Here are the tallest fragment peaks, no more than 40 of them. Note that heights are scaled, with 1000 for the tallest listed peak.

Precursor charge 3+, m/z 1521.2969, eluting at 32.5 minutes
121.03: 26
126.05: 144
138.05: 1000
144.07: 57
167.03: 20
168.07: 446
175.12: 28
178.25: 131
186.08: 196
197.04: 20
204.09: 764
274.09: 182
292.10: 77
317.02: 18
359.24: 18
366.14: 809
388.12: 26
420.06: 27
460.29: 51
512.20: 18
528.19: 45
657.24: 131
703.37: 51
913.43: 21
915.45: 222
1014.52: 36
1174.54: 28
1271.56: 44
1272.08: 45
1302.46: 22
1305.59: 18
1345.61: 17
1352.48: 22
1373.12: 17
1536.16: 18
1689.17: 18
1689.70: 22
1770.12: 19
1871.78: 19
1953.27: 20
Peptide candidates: not identified
Precursor neutral mass: 4560.869 Da

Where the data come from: Organism: Homo sapiens. Conditions of this sample: material: blood plasma, purified IgG; clinical group: prostate carcinoma; extract: HILIC N-glycopeptide enrichment. Proteolytic enzyme: trypsin. Fragmentation: HCD; instrument: Orbitrap Fusion Lumos.